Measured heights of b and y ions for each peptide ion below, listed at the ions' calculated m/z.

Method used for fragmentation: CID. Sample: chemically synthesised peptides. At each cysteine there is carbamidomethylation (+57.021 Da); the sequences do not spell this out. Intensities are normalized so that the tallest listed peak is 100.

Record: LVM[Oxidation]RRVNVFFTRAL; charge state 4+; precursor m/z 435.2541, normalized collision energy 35
ion at 132.102, 2 "y1"
ion at 180.124, 1 "y3++"
ion at 203.139, 1 "y2"
ion at 213.160, 2 "b2"
ion at 257.827, 1 "b6+++"
ion at 304.182, 9 "y5++"
ion at 328.864, 2 "b8+++"
ion at 336.702, 1 "b5++"
ion at 359.240, 2 "y3"
ion at 360.195, 1 "b3"
ion at 377.716, 18 "y6++"
ion at 377.887, 18 "b9+++"
ion at 386.237, 2 "b6++"
ion at 408.240, 2 "y10+++"
ion at 426.910, 21 "b10+++"
ion at 427.250, 21 "y7++"
ion at 443.258, 6 "b7++"
ion at 460.274, 11 "y11+++"
ion at 460.288, 11 "y4"
ion at 460.592, 11 "b11+++"
ion at 484.272, 1 "y8++"
ion at 492.792, 100 "b8++"
ion at 512.626, 1 "b12+++"
ion at 516.296, 1 "b4"
ion at 533.806, 1 "y9++"
ion at 536.305, 2 "b13+++"
ion at 542.308, 2 "y13+++"
ion at 566.326, 15 "b9++"
ion at 607.356, 28 "y5"
ion at 639.861, 2 "b10++"
ion at 672.397, 2 "b5"
ion at 690.384, 1 "b11++"
ion at 754.425, 1 "y6"
ion at 763.425, 1 "y12++"
ion at 768.435, 1 "b12++"
ion at 771.466, 1 "b6"
ion at 853.493, 1 "y7"
ion at 885.509, 1 "b7"
ion at 984.577, 1 "b8"

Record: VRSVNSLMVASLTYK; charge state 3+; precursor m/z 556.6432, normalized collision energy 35
ion at 206.116, 1 "y3++"
ion at 256.177, 2 "b2"
ion at 306.174, 1 "y5++"
ion at 310.176, 11 "y2"
ion at 322.180, 5 "b6++"
ion at 341.692, 6 "y6++"
ion at 343.209, 6 "b3"
ion at 378.722, 25 "b7++"
ion at 391.226, 25 "y7++"
ion at 411.224, 28 "y3"
ion at 442.277, 10 "b4"
ion at 444.242, 45 "b8++"
ion at 456.747, 65 "y8++"
ion at 493.776, 78 "b9++"
ion at 513.289, 21 "y9++"
ion at 524.308, 55 "y4"
ion at 529.295, 100 "b10++"
ion at 556.320, 1 "b5"
ion at 611.340, 56 "y5"
ion at 613.826, 12 "y11++"
ion at 629.353, 20 "b12++"
ion at 643.352, 17 "b6"
ion at 663.360, 12 "y12++"
ion at 679.877, 26 "b13++"
ion at 682.377, 94 "y6"
ion at 706.876, 8 "y13++"
ion at 756.436, 42 "b7"
ion at 761.408, 22 "b14++"
ion at 781.445, 58 "y7"
ion at 784.927, 7 "y14++"
ion at 887.477, 22 "b8"
ion at 912.486, 51 "y8"
ion at 986.545, 1 "b9"
ion at 1057.582, 1 "b10"

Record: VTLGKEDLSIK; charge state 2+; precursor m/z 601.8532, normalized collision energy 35
ion at 201.123, 6 "b2"
ion at 250.166, 1 "b5++"
ion at 260.197, 5 "y2"
ion at 288.174, 1 "y5++"
ion at 314.207, 1 "b3"
ion at 347.229, 6 "y3"
ion at 371.229, 3 "b4"
ion at 372.200, 1 "b7++"
ion at 416.742, 5 "y7++"
ion at 445.253, 12 "y8++"
ion at 460.313, 48 "y4"
ion at 472.258, 1 "b9++"
ion at 499.324, 3 "b5"
ion at 501.795, 100 "y9++"
ion at 528.800, 1 "b10++"
ion at 552.319, 62 "y10++"
ion at 575.340, 9 "y5"
ion at 628.366, 4 "b6"
ion at 704.383, 26 "y6"
ion at 743.393, 41 "b7"
ion at 832.477, 11 "y7"
ion at 856.477, 7 "b8"
ion at 889.499, 45 "y8"
ion at 943.509, 9 "b9"
ion at 1002.583, 25 "y9"
ion at 1056.594, 12 "b10"
ion at 1103.631, 2 "y10"

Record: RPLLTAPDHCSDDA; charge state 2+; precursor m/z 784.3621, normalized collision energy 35
ion at 254.161, 3 "b2"
ion at 320.109, 1 "y3"
ion at 367.245, 2 "b3"
ion at 375.237, 1 "b7++"
ion at 407.141, 1 "y4"
ion at 410.132, 1 "y7++"
ion at 432.751, 1 "b8++"
ion at 458.659, 1 "y8++"
ion at 480.329, 6 "b4"
ion at 494.177, 1 "y9++"
ion at 501.280, 10 "b9++"
ion at 567.172, 18 "y5"
ion at 581.295, 32 "b10++"
ion at 581.377, 32 "b5"
ion at 624.811, 15 "b11++"
ion at 652.414, 42 "b6"
ion at 682.325, 54 "b12++"
ion at 704.230, 21 "y6"
ion at 706.312, 1 "y13++"
ion at 739.838, 100 "b13++"
ion at 749.467, 4 "b7"
ion at 819.257, 2 "y7"
ion at 864.494, 38 "b8"
ion at 916.310, 33 "y8"
ion at 987.347, 9 "y9"
ion at 1001.553, 36 "b9"
ion at 1088.395, 6 "y10"
ion at 1161.583, 2 "b10"
ion at 1201.479, 5 "y11"
ion at 1248.615, 1 "b11"
ion at 1314.563, 8 "y12"
ion at 1363.642, 1 "b12"
ion at 1411.616, 3 "y13"
ion at 1478.669, 1 "b13"

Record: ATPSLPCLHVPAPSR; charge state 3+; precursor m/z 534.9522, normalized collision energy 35
ion at 173.092, 5 "b2"
ion at 175.119, 1 "y1"
ion at 180.106, 1 "y3++"
ion at 262.151, 1 "y2"
ion at 264.150, 1 "y5++"
ion at 270.145, 1 "b3"
ion at 357.177, 1 "b4"
ion at 359.204, 1 "y3"
ion at 382.214, 3 "y7++"
ion at 430.241, 2 "y4"
ion at 438.756, 1 "y8++"
ion at 470.261, 6 "b5"
ion at 527.294, 8 "y5"
ion at 567.298, 25 "y10++"
ion at 567.314, 25 "b6"
ion at 587.308, 2 "b11++"
ion at 623.840, 6 "y11++"
ion at 626.362, 2 "y6"
ion at 667.356, 5 "y12++"
ion at 671.353, 3 "b13++"
ion at 715.882, 100 "y13++"
ion at 727.344, 5 "b7"
ion at 763.421, 1 "y7"
ion at 766.406, 1 "y14++"
ion at 840.428, 1 "b8"
ion at 876.505, 3 "y8"
ion at 977.487, 1 "b9"
ion at 1133.588, 1 "y10"

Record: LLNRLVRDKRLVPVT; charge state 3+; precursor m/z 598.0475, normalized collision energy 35
ion at 219.134, 1 "y2"
ion at 227.175, 2 "b2"
ion at 249.163, 1 "b4++"
ion at 316.187, 8 "y3"
ion at 341.218, 3 "b3"
ion at 355.240, 2 "b6++"
ion at 415.255, 2 "y4"
ion at 433.290, 21 "b7++"
ion at 464.285, 2 "y8++"
ion at 490.804, 100 "b8++"
ion at 497.319, 9 "b4"
ion at 528.339, 1 "y5"
ion at 542.335, 2 "y9++"
ion at 554.851, 8 "b9++"
ion at 610.404, 1 "b5"
ion at 632.902, 9 "b10++"
ion at 648.411, 6 "y11++"
ion at 684.440, 2 "y6"
ion at 689.444, 4 "b11++"
ion at 709.472, 9 "b6"
ion at 726.462, 4 "y12++"
ion at 738.978, 24 "b12++"
ion at 783.484, 2 "y13++"
ion at 787.504, 2 "b13++"
ion at 812.535, 46 "y7"
ion at 837.039, 21 "b14++"
ion at 840.026, 1 "y14++"
ion at 865.573, 2 "b7"
ion at 927.562, 10 "y8"
ion at 980.600, 2 "b8"
ion at 1083.663, 1 "y9"
ion at 1108.695, 1 "b9"
ion at 1182.732, 1 "y10"
ion at 1295.816, 1 "y11"

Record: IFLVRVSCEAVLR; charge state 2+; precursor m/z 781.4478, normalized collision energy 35
ion at 261.160, 25 "b2"
ion at 288.203, 7 "y2"
ion at 374.195, 19 "y6++"
ion at 374.244, 19 "b3"
ion at 387.271, 6 "y3"
ion at 408.261, 2 "b7++"
ion at 458.309, 75 "y4"
ion at 467.245, 4 "y8++"
ion at 473.312, 6 "b4"
ion at 488.276, 4 "b8++"
ion at 545.295, 6 "y9++"
ion at 552.797, 5 "b9++"
ion at 587.351, 12 "y5"
ion at 588.316, 10 "b10++"
ion at 594.830, 7 "y10++"
ion at 629.413, 35 "b5"
ion at 637.850, 8 "b11++"
ion at 651.372, 18 "y11++"
ion at 694.392, 6 "b12++"
ion at 724.906, 17 "y12++"
ion at 728.482, 16 "b6"
ion at 747.382, 20 "y6"
ion at 815.514, 10 "b7"
ion at 834.414, 72 "y7"
ion at 933.482, 100 "y8"
ion at 975.544, 6 "b8"
ion at 1089.583, 4 "y9"
ion at 1104.587, 83 "b9"
ion at 1175.624, 38 "b10"
ion at 1188.652, 2 "y10"
ion at 1274.693, 56 "b11"
ion at 1301.736, 3 "y11"
ion at 1387.777, 60 "b12"

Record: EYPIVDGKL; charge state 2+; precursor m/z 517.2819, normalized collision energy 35
ion at 260.197, 4 "y2"
ion at 266.160, 3 "y5++"
ion at 293.113, 14 "b2"
ion at 317.218, 22 "y3"
ion at 371.229, 100 "y7++"
ion at 390.166, 1 "b3"
ion at 432.245, 72 "y4"
ion at 451.735, 14 "b8++"
ion at 452.761, 8 "y8++"
ion at 503.250, 63 "b4"
ion at 531.314, 36 "y5"
ion at 602.318, 3 "b5"
ion at 644.398, 4 "y6"
ion at 717.345, 1 "b6"
ion at 741.451, 48 "y7"
ion at 774.367, 2 "b7"
ion at 902.462, 6 "b8"
ion at 904.514, 1 "y8"

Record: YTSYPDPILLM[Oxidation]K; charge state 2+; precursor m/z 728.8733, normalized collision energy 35
ion at 265.118, 4 "b2"
ion at 294.148, 2 "y2"
ion at 352.150, 2 "b3"
ion at 365.730, 1 "y6++"
ion at 407.232, 3 "y3"
ion at 423.244, 1 "y7++"
ion at 471.770, 14 "y8++"
ion at 515.214, 8 "b4"
ion at 520.316, 6 "y4"
ion at 553.302, 4 "y9++"
ion at 596.818, 5 "y10++"
ion at 612.266, 1 "b5"
ion at 633.400, 1 "y5"
ion at 647.342, 2 "y11++"
ion at 730.453, 1 "y6"
ion at 845.480, 3 "y7"
ion at 937.430, 3 "b8"
ion at 942.533, 100 "y8"
ion at 1050.514, 2 "b9"
ion at 1105.596, 7 "y9"
ion at 1163.598, 2 "b10"
ion at 1192.628, 17 "y10"
ion at 1293.676, 1 "y11"
ion at 1310.634, 2 "b11"

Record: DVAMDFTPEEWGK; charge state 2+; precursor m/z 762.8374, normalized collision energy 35
ion at 215.103, 1 "b2"
ion at 286.140, 10 "b3"
ion at 373.179, 2 "y6++"
ion at 390.214, 11 "y3"
ion at 417.180, 6 "b4"
ion at 497.237, 3 "y8++"
ion at 519.256, 3 "y4"
ion at 532.207, 8 "b5"
ion at 620.271, 9 "y10++"
ion at 648.299, 13 "y5"
ion at 655.790, 41 "y11++"
ion at 679.276, 25 "b6"
ion at 705.324, 15 "y12++"
ion at 745.352, 100 "y6"
ion at 780.323, 26 "b7"
ion at 846.399, 42 "y7"
ion at 877.376, 1 "b8"
ion at 993.468, 23 "y8"
ion at 1006.419, 3 "b9"
ion at 1108.495, 39 "y9"
ion at 1135.461, 9 "b10"
ion at 1239.535, 15 "y10"
ion at 1310.572, 9 "y11"
ion at 1321.541, 11 "b11"
ion at 1378.562, 2 "b12"

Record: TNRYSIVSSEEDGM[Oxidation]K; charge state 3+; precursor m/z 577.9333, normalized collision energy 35
ion at 176.088, 1 "y3++"
ion at 186.603, 1 "b3++"
ion at 216.098, 2 "b2"
ion at 233.602, 1 "y4++"
ion at 268.135, 1 "b4++"
ion at 294.148, 2 "y2"
ion at 298.123, 2 "y5++"
ion at 351.170, 9 "y3"
ion at 362.645, 2 "y6++"
ion at 368.193, 6 "b6++"
ion at 372.199, 3 "b3"
ion at 406.161, 9 "y7++"
ion at 417.727, 32 "b7++"
ion at 449.677, 41 "y8++"
ion at 461.243, 18 "b8++"
ion at 466.197, 14 "y4"
ion at 499.211, 27 "y9++"
ion at 504.759, 9 "b9++"
ion at 535.262, 15 "b4"
ion at 555.753, 19 "y10++"
ion at 569.280, 100 "b10++"
ion at 595.239, 40 "y5"
ion at 599.269, 2 "y11++"
ion at 622.294, 6 "b5"
ion at 633.802, 17 "b11++"
ion at 691.315, 9 "b12++"
ion at 719.826, 5 "b13++"
ion at 724.282, 30 "y6"
ion at 735.378, 37 "b6"
ion at 758.851, 4 "y13++"
ion at 793.344, 19 "b14++"
ion at 811.314, 39 "y7"
ion at 815.872, 2 "y14++"
ion at 834.447, 33 "b7"
ion at 898.346, 59 "y8"
ion at 921.479, 8 "b8"
ion at 997.414, 6 "y9"
ion at 1008.511, 8 "b9"
ion at 1110.498, 1 "y10"
ion at 1137.553, 1 "b10"

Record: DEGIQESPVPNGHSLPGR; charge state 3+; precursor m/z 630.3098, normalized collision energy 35
ion at 232.140, 1 "y2"
ion at 245.077, 7 "b2"
ion at 302.098, 20 "b3"
ion at 329.193, 2 "y3"
ion at 362.198, 1 "y7++"
ion at 415.182, 18 "b4"
ion at 419.220, 1 "y8++"
ion at 442.277, 1 "y4"
ion at 467.746, 42 "y9++"
ion at 517.281, 2 "y10++"
ion at 529.309, 2 "y5"
ion at 543.241, 12 "b5"
ion at 565.807, 67 "y11++"
ion at 609.323, 58 "y12++"
ion at 666.368, 2 "y6"
ion at 672.284, 12 "b6"
ion at 673.844, 30 "y13++"
ion at 723.390, 1 "y7"
ion at 724.326, 1 "b14++"
ion at 737.873, 100 "y14++"
ion at 759.316, 13 "b7"
ion at 780.868, 1 "b15++"
ion at 822.926, 29 "y16++"
ion at 829.394, 1 "b16++"
ion at 837.433, 1 "y8"
ion at 856.368, 1 "b8"
ion at 887.448, 1 "y17++"
ion at 934.485, 3 "y9"
ion at 955.437, 8 "b9"
ion at 1033.554, 1 "y10"
ion at 1052.490, 1 "b10"
ion at 1130.607, 1 "y11"
ion at 1166.532, 1 "b11"

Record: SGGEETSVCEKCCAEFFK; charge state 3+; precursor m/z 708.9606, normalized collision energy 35
ion at 202.082, 1 "b3"
ion at 285.650, 2 "y4++"
ion at 294.181, 2 "y2"
ion at 321.168, 1 "y5++"
ion at 331.125, 8 "b4"
ion at 401.184, 1 "y6++"
ion at 441.250, 3 "y3"
ion at 460.167, 6 "b5"
ion at 481.199, 3 "y7++"
ion at 545.246, 8 "y8++"
ion at 561.215, 4 "b6"
ion at 570.292, 2 "y4"
ion at 609.768, 6 "y9++"
ion at 641.329, 4 "y5"
ion at 648.247, 2 "b7"
ion at 662.761, 1 "b12++"
ion at 689.783, 30 "y10++"
ion at 739.317, 19 "y11++"
ion at 742.776, 2 "b13++"
ion at 747.316, 3 "b8"
ion at 778.295, 1 "b14++"
ion at 782.833, 52 "y12++"
ion at 801.360, 4 "y6"
ion at 833.357, 98 "y13++"
ion at 842.816, 3 "b15++"
ion at 897.878, 100 "y14++"
ion at 907.346, 1 "b9"
ion at 916.350, 3 "b16++"
ion at 961.391, 5 "y7"
ion at 962.400, 25 "y15++"
ion at 989.884, 3 "b17++"
ion at 990.910, 48 "y16++"
ion at 1019.421, 11 "y17++"
ion at 1036.389, 3 "b10"
ion at 1324.514, 1 "b12"
ion at 1378.559, 1 "y10"